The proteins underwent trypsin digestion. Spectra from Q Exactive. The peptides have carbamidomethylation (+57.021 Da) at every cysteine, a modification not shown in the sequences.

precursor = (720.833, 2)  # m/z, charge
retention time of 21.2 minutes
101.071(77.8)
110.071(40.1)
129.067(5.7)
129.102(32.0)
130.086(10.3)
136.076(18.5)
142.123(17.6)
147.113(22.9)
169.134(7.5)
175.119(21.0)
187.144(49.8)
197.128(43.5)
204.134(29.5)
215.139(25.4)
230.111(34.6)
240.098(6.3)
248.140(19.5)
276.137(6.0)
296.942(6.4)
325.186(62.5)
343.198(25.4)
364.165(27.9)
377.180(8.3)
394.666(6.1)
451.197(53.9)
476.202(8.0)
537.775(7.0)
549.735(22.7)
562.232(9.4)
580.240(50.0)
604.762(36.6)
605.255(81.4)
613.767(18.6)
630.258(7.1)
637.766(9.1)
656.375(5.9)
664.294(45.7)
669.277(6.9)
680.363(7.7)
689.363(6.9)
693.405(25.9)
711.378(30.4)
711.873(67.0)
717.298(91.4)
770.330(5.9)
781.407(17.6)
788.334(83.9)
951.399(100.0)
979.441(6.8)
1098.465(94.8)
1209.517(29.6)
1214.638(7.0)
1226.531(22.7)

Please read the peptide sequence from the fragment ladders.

The precursor at m/z 720.833 with charge 2+ has a neutral mass of 1439.651 Da.

Reading the y ions from the C-terminus, with water plus a proton (19.018) as the start:
y1 147.113: +128.095 = K
y2 204.134: +57.021 = G
y3 364.165: +160.031 = C(+57.02)
y4 451.197: +87.032 = S
y5 580.240: +129.043 = E
y6 717.298: +137.058 = H
y7 788.334: +71.036 = A
y8 951.399: +163.065 = Y
y9 1098.465: +147.066 = F
y10 1226.531: +128.066 = Q
Last y ion to MH+: 214.13 = a gap, perhaps L/I + T

b ladder, starting at 1.007 for a proton, read from the N-terminus:
b2 215.139: +214.132 = a gap, perhaps L/I + T
b3 343.198: +128.059 = Q

What the steps support is [gap 214.132]QFYAHESCGK; they leave the rest open.

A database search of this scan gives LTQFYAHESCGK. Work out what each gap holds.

LT accounts for the 214.132 gap (calc. 214.132).
Its calculated mass is 1439.650 Da, and the precursor gives 1439.651.

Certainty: firm, 99%
Fragment matches:
mz,ion
147.113,y1
204.134,y2
364.165,y3
451.197,y4
580.240,y5
717.298,y6
788.334,y7
951.399,y8
476.202,y8++
1098.465,y9
549.735,y9++
1226.531,y10
613.767,y10++
664.294,y11++
215.139,b2
343.198,b3
129.102,y1-H2O
130.086,y1-NH3
562.232,y5-H2O
770.330,y7-H2O
604.762,y10-H2O++
605.255,y10-NH3++
197.128,b2-H2O
325.186,b3-H2O
187.144,a2
248.140,int(QF-CO)
276.137,int(QF)
377.180,int(TQF)
101.071,Q immonium
110.071,H immonium
136.076,Y immonium